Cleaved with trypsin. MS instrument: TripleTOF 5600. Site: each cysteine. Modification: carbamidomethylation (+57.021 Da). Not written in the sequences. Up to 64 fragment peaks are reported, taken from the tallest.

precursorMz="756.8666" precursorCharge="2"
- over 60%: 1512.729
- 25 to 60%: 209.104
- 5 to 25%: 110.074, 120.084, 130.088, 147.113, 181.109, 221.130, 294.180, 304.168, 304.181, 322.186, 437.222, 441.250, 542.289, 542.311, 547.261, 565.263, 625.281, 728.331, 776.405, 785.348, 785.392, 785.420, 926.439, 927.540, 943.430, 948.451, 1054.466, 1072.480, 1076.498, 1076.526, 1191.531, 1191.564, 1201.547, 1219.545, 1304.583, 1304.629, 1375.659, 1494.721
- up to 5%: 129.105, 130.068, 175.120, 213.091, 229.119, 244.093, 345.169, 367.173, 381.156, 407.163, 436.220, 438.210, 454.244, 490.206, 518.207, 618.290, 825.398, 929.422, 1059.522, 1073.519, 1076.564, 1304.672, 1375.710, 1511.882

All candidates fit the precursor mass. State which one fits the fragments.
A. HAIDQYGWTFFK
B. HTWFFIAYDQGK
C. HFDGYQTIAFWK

Option A: HAIDQYGWTFFK.

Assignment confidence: very strong, 99%
Fragment annotation: 110.074 = H immonium; 120.084 = F immonium; 130.088 = y1-17; 147.113 = y1; 181.109 = a2; 209.104 = b2; 229.119 = int ID; 244.093 = int DQ; 294.180 = y2; 304.181 = b3-18; 322.186 = b3; 437.222 = b4; 441.250 = y3; 542.289 = y4; 547.261 = b5-18; 565.263 = b5; 728.331 = b6; 785.348 = b7; 785.392 = y6; 948.451 = y7; 1054.466 = b9-18; 1072.480 = b9; 1076.526 = y8; 1191.531 = y9; 1201.547 = b10-18; 1219.545 = b10; 1304.629 = y10; 1375.659 = y11; 1512.729 = prec